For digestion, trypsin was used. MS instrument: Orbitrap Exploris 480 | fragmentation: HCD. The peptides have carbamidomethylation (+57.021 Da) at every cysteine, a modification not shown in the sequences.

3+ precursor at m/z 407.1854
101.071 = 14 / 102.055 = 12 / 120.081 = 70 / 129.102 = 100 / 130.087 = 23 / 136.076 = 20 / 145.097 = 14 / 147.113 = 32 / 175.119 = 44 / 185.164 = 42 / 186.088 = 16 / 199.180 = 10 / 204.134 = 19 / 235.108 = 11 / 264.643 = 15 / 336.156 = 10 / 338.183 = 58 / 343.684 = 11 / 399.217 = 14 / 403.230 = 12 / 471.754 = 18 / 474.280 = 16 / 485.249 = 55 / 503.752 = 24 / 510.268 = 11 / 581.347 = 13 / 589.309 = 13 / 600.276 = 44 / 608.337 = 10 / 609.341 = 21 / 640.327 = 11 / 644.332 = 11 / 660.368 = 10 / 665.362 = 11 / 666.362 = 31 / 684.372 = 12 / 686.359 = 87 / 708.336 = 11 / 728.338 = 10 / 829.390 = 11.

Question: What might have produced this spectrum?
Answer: M(+15.99)DKTGADFYR (confidence 0.99)

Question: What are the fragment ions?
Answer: imm F = 120.081 | imm Y = 136.076 | y1 = 175.119 | y5++ = 336.156 | y2 = 338.183 | y3 = 485.249 | y4 = 600.276 | y6 = 728.338 | y7 = 829.390

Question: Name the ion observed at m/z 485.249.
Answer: The identity of the m/z 485.249 peak is y3: the last 3 residues (FYR), charge 1+.